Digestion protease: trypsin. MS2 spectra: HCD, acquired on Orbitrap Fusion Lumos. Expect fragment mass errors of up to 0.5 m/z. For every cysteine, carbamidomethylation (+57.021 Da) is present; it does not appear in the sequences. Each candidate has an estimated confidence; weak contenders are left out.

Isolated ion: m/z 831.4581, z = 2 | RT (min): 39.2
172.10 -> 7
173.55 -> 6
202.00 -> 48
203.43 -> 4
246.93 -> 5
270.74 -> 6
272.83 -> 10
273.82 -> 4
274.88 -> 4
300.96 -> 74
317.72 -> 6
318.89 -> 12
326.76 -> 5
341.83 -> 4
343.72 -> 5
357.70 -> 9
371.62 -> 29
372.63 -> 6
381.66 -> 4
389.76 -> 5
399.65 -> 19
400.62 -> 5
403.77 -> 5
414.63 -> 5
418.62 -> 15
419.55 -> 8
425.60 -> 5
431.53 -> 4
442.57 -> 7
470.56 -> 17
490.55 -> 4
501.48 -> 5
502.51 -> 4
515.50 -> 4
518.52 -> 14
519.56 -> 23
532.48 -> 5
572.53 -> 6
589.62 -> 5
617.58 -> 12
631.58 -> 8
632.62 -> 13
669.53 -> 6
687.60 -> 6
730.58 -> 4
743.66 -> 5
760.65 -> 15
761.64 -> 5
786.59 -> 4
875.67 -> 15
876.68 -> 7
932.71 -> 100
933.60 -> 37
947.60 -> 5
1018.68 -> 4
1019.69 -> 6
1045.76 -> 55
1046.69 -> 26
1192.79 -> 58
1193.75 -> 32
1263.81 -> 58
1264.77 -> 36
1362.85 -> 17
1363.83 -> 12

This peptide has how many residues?
Residues: 16.

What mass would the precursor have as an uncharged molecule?
That works out to 1660.902 Da: (m/z − 1.00728) × 2.

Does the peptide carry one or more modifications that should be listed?
No, there is none to report.

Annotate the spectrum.
| m/z | ion |
|---|---|
| 399.65 | b4 |
| 400.62 | b4 isotope |
| 418.62 | y4 |
| 442.57 | a5 |
| 470.56 | b5 |
| 501.48 | y5-H2O |
| 519.56 | y5 |
| 589.62 | a6 |
| 617.58 | b6 |
| 632.62 | y6 |
| 730.58 | b7 |
| 743.66 | y7-NH3 |
| 760.65 | y7 |
| 761.64 | y7 isotope |
| 875.67 | y8 |
| 876.68 | y8 isotope |
| 932.71 | y9 |
| 933.60 | y9 isotope |
| 1045.76 | y10 |
| 1046.69 | y10 isotope |
| 1192.79 | y11 |
| 1193.75 | y11 isotope |
| 1263.81 | y12 |
| 1264.77 | y12 isotope |
| 1362.85 | y13 |
| 1363.83 | y13 isotope |

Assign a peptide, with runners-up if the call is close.
AEVVAFLGDQLTTAVK
Match confidence: confident
Close rivals: -